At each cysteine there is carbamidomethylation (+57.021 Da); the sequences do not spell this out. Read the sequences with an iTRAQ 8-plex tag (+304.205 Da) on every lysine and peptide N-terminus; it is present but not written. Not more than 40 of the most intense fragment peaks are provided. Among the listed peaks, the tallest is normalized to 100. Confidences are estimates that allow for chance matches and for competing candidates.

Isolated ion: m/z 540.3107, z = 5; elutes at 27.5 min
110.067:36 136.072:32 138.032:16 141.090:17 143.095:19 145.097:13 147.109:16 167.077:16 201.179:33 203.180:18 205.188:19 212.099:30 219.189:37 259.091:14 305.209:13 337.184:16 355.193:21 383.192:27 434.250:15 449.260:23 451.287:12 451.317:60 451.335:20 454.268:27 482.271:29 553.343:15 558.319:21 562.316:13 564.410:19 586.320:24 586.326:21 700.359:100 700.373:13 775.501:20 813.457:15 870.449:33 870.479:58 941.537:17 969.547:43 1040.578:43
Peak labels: 451.317 = y1, 564.410 = y2, 775.501 = y4, 449.260 = b2, 586.326 = b3, 700.373 = b4, 813.457 = b5, 870.479 = b6, 969.547 = b7, 1040.578 = b8, 586.320 = b9++
ID: GSHNIGVAMATPNGLVVPNIK
Estimated probability: 0.99
Not ruled out: -
Calculated mass: 2696.5257 Da
Precursor mass error: -3.2 ppm
Backbone bonds with an ion: 11 of 20
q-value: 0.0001

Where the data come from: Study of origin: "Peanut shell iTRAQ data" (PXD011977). Organism(s): Arachis hypogaea. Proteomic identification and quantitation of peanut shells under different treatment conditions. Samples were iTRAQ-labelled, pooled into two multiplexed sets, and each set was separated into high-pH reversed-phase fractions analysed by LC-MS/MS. Conditions of this sample: run type: fraction series; material: shell; extract: high-pH reversed-phase peptide fraction; itraq channels: mixed treatment conditions. The digesting enzyme was trypsin. Mass spectrometer: TripleTOF 5600.